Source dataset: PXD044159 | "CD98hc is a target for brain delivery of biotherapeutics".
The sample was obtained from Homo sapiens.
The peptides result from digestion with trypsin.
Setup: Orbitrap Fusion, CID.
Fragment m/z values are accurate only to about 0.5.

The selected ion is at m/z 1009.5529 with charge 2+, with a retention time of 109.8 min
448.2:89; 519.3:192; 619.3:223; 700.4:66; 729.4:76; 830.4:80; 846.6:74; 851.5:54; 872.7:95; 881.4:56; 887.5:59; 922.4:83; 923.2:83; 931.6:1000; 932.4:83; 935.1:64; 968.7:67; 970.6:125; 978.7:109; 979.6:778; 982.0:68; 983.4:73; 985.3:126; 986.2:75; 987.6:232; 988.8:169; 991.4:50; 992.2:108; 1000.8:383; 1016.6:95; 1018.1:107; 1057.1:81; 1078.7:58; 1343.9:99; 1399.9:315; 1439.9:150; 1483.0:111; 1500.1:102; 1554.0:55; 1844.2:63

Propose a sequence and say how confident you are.
[TMT6plex]-SMAPITGENIRPFISR, very high, 99%

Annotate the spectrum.
619.3  y5
851.5  y15²⁺
448.2  b2
519.3  b3
729.4  b5
830.4  b6
887.5  b7
1016.6  b8
1399.9  b11
700.4  b11²⁺
922.4  b15²⁺
1000.8  precursor-H2O²⁺

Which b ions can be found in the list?
b2, b3, b5, b6, b7, b8, b11 and b15.